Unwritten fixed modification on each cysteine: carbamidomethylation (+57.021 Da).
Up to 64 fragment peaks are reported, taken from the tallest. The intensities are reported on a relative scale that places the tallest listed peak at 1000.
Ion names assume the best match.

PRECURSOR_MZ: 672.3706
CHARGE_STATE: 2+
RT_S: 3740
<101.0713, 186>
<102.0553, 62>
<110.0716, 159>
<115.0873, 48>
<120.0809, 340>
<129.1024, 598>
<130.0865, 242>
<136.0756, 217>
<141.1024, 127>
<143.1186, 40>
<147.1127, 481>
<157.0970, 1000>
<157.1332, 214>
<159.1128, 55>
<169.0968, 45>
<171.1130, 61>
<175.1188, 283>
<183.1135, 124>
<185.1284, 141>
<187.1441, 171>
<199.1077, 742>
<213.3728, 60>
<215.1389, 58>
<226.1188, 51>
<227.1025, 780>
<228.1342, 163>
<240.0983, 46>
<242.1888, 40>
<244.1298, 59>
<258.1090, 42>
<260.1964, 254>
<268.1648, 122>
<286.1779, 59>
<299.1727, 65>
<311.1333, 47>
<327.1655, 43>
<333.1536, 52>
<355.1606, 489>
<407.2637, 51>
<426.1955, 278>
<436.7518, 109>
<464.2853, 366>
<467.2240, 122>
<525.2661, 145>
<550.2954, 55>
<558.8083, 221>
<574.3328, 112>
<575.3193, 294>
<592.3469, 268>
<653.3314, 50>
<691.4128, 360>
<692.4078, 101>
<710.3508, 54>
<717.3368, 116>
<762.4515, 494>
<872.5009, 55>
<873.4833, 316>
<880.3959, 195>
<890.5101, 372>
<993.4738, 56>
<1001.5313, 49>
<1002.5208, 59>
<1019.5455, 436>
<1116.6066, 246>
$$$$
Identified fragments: {"y1": 147.1127, "y2": 260.1964, "y3": 407.2637, "y4": 464.2853, "y5": 592.3469, "y6": 691.4128, "y7": 762.4515, "y8": 890.5101, "y9": 1019.5455, "y10": 1116.6066, "y10++": 558.8083, "b2": 157.0970, "b3": 228.1342, "b7": 653.3314, "y1-NH3": 130.0865, "y5-NH3": 575.3193, "y8-NH3": 873.4833, "y9-H2O": 1001.5313, "y9-NH3": 1002.5208, "y10-NH3++": 550.2954, "a2": 129.1024, "internal AP-CO": 141.1024, "internal AV-CO": 143.1186, "internal AP": 169.0968, "internal AV": 171.1130, "internal PE-CO": 199.1077, "internal GAP": 226.1188, "internal PE": 227.1025, "internal EQ-H2O": 240.0983, "internal EQ": 258.1090, "internal QAV": 299.1727, "internal QGF": 333.1536, "internal PEQ": 355.1606, "internal APEQ": 426.1955, "internal PEQAV": 525.2661, "imm. Q": 101.0713, "imm. E": 102.0553, "imm. F": 120.0809}
Peptide candidates:
1) VGAPEQAVQGFLK, probability 99%
Modifications: none
Calculated monoisotopic mass: 1342.7245 Da
Explained intensity: 78%
Backbone bonds with an ion: 11 of 12
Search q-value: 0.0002
Source protein: Glycine--tRNA ligase beta subunit (glyS, N0BAE5)
Protein positions: 75-87
Precursor neutral mass: 1342.727 Da
Order not fixed by the main ion series: V1-G2

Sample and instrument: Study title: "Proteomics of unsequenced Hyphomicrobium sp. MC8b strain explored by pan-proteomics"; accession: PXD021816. Species: Hyphomicrobium sp. MC8b. Sample details: strain: MC8b; material: cells; medium: mineral minimal medium; time: exponential phase; genome: PRJEB40967. Enzyme: trypsin. The data come from Q Exactive HF.